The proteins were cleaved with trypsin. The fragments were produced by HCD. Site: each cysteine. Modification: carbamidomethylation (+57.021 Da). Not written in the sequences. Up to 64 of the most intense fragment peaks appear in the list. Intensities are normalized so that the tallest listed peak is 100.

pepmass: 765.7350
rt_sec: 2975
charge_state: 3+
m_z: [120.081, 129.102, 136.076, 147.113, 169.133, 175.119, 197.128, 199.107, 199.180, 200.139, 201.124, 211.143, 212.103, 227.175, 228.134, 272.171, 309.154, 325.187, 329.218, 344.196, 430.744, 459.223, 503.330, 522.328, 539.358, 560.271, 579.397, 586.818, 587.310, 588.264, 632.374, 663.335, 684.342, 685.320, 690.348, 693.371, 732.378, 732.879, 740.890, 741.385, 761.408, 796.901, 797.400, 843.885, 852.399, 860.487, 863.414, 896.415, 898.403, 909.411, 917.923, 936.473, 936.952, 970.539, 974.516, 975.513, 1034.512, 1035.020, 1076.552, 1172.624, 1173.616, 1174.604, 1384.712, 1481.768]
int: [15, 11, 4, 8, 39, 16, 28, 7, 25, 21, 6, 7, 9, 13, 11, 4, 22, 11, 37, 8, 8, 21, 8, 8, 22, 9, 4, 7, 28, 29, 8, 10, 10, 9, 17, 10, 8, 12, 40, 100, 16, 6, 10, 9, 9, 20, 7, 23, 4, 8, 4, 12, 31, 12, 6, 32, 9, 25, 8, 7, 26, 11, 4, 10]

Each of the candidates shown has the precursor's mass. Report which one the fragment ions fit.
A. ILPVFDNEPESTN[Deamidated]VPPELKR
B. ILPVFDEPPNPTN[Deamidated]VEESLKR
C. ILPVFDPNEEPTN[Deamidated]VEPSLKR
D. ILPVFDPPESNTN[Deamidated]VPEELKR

ILPVFDEPPNPTN[Deamidated]VEESLKR, choice B. The b and y ions that match come to 5 for A, 17 for B, 6 for C and 5 for D.

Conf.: 99%
Ions assigned: 175.119 = y1, 503.330 = y4, 632.374 = y5, 761.408 = y6, 860.487 = y7, 430.744 = y7^2, 975.513 = y8, 1076.552 = y9, 1173.616 = y10, 587.310 = y10^2, 1384.712 = y12, 1481.768 = y13, 741.385 = y13^2, 863.414 = y15^2, 936.952 = y16^2, 1035.020 = y18^2, 690.348 = y18^3, 227.175 = b2, 200.139 = y3-NH3^2, 684.342 = y12-NH3^2, 732.378 = y13-H2O^2, 732.879 = y13-NH3^2, 796.901 = y14-H2O^2, 797.400 = y14-NH3^2, 199.180 = a2, 169.133 = int. PV-CO, 197.128 = int. PV, 199.107 = int. PT, 201.124 = int. SL, 211.143 = int. LP, 212.103 = int. PN, 309.154 = int. PPN, 329.218 = int. SLK, 344.196 = int. PVF, 459.223 = int. PVFD, 588.264 = int. PVFDE, 685.320 = int. PVFDEP, 120.081 = imm. F